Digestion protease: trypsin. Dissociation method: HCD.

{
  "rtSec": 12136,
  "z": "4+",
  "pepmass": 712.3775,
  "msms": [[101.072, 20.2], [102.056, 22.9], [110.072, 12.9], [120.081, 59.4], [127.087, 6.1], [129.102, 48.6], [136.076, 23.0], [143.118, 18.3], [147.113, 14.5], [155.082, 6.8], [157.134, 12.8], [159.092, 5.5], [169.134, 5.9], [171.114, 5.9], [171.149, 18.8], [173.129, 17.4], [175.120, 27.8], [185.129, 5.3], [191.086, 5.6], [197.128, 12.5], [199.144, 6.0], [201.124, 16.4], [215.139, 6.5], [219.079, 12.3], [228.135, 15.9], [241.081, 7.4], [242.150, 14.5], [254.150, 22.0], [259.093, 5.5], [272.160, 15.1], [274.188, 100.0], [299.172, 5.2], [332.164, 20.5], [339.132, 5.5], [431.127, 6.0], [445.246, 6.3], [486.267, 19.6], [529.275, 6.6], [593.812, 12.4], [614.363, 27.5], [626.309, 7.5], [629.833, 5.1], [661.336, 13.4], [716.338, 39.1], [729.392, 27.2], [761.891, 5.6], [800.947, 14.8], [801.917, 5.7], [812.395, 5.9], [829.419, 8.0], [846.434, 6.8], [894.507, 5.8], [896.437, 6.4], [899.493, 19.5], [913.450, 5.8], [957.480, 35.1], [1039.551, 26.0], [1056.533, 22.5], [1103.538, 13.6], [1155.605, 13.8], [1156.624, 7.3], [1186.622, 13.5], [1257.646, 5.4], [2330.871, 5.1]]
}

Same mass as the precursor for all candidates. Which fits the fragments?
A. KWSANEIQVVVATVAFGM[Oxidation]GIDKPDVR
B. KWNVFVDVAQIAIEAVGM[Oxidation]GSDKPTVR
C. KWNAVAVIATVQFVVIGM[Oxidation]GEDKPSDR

A
Matched b and y ions stand at 14 for A, 2 for B and 2 for C.

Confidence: 0.99
Matched peaks:
mz,ion
101.072,immonium Q
102.056,immonium E
120.081,immonium F
143.118,internal-VA-28
159.092,immonium W
171.114,internal-VA
171.149,internal-VV-28
173.129,internal-TV-28
175.120,y1
199.144,internal-VV
201.124,internal-TV
228.135,internal-QV
242.150,internal-IQ
254.150,internal-VAT-18
272.160,internal-VAT
274.188,y2
299.172,y5-17^2+
486.267,y4
614.363,y5
661.336,y12^2+
716.338,b6
729.392,y6
812.395,b7-17
829.419,b7
846.434,y16^2+
899.493,y8
957.480,b8
1039.551,y10-64
1056.533,b9
1103.538,y10
1155.605,b10
1186.622,y11-64
1257.646,y24-18^2+